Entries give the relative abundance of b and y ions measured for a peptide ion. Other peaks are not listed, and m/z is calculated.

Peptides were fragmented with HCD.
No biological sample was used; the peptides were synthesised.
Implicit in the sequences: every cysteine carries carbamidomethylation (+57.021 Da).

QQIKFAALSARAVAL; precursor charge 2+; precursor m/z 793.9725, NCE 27
132.102   126 y1
203.139   150 y2
257.124   485 b2
370.208   381 b3
600.383   174 y6
687.415   319 y7
692.907   273 b13^2
800.499   240 y8
871.536   538 y9
942.573   922 y10
1089.641   999 y11
1217.736   588 y12
1330.821   293 y13

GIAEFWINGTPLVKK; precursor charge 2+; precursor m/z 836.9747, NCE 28
147.113   612 y1
171.113   543 b2
242.150   690 b3
275.208   705 y2
371.193   643 b4
374.276   181 y3
518.261   478 b5
584.413   942 y5
651.882   262 y11^2
685.461   111 y6
704.340   973 b6
716.403   295 y12^2
742.482   999 y7
751.922   420 y13^2
817.424   320 b7
856.525   860 y8
969.609   934 y9
1155.688   738 y10
1302.757   364 y11

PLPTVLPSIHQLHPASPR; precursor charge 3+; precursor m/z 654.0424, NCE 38
175.119   264 y1
211.144   321 b2
272.172   186 y2
359.204   51 y3
430.241   43 y4
521.781   246 y9^2
527.294   999 y5
578.323   73 y10^2
664.353   605 y6
670.365   813 y12^2
726.907   150 y13^2
777.437   433 y7
905.495   441 y8
1042.554   396 y9
1339.723   537 y12

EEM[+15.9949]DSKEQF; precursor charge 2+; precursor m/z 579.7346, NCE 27
166.086   999 y1
259.092   171 b2
294.145   162 y2
551.282   92 y4
638.314   71 y5
753.341   150 y6

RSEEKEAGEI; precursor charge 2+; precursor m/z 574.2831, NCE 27
318.166   101 y3
373.183   132 b3
415.704   207 b7^2
444.215   146 b8^2
502.226   253 b4
508.736   999 b9^2
518.246   539 y5
630.321   263 b5
759.363   357 b6
775.383   118 y7
830.400   340 b7
887.422   256 b8

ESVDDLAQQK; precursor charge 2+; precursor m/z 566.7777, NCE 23
147.113   155 y1
217.082   187 b2
275.171   248 y2
294.179   4 y5^2
316.150   48 b3
351.693   5 y6^2
403.230   342 y3
409.206   42 y7^2
431.177   42 b4
458.740   210 y8^2
474.267   883 y4
502.256   52 y9^2
546.204   39 b5
587.351   386 y5
659.288   30 b6
702.378   476 y6
730.325   28 b7
817.405   999 y7
858.384   23 b8
916.473   320 y8
986.443   21 b9
1003.505   48 y9

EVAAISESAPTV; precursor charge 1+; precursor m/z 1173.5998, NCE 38
118.086   6 y1
219.134   175 y2
229.118   412 b2
300.155   999 b3
316.187   455 y3
371.193   807 b4
484.277   65 b5
571.309   20 b6

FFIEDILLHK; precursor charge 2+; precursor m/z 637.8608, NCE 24
147.113   208 y1
284.172   168 y2
295.144   999 b2
397.256   93 y3
490.792   543 y8^2
510.340   81 y4
537.271   94 b4
564.327   311 y9^2
623.424   64 y5
652.298   49 b5
738.451   172 y6
765.382   68 b6
980.578   546 y8

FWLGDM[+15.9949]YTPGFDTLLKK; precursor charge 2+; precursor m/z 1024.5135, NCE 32
147.113   105 y1
275.208   156 y2
334.155   862 b2
388.292   63 y3
447.239   62 b3
501.376   49 y4
504.261   45 b4
602.424   218 y5
619.287   69 b5
717.451   78 y6
766.323   34 b6
801.398   62 y14^2
857.940   121 y15^2
921.540   80 y8
951.461   65 b16^2
1018.593   999 y9
1119.641   243 y10
1282.704   149 y11
1429.740   38 y12
1601.788   162 y14
1714.872   56 y15

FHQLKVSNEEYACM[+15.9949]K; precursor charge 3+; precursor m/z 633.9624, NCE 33
147.113   110 y1
285.135   999 b2
294.148   132 y2
344.643   15 y5^2
377.224   28 b6^2
413.193   234 b3
420.740   30 b7^2
454.179   164 y3
477.761   15 b8^2
525.216   188 y4
542.283   27 b9^2
606.804   76 b10^2
654.372   52 b5
687.805   63 y11^2
688.279   275 y5
723.854   45 b12^2
744.347   70 y12^2
753.441   36 b6
808.376   96 y13^2
817.322   128 y6
840.473   29 b7
946.365   86 y7
954.516   19 b8
1060.407   42 y8
1147.439   84 y9
1212.601   17 b10
1246.508   54 y10

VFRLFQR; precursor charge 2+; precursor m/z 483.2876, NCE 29
175.119   999 y1
247.144   173 b2
303.178   45 y2
360.219   102 y5^2
403.245   235 b3
433.753   97 y6^2
450.246   251 y3
516.329   99 b4
563.330   593 y4
663.398   285 b5
791.456   601 b6

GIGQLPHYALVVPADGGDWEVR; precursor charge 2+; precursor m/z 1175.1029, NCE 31
175.119   88 y1
274.187   89 y2
589.309   330 y4
703.389   104 b7
818.379   514 y7
866.452   204 b8
937.489   202 b9
940.968   213 y17^2
1050.573   201 b10
1101.496   999 y10
1149.641   313 b11
1200.564   464 y11
1248.710   271 b12
1299.633   313 y12
1412.717   278 y13
1483.754   360 y14
1646.817   212 y15
1880.929   348 y17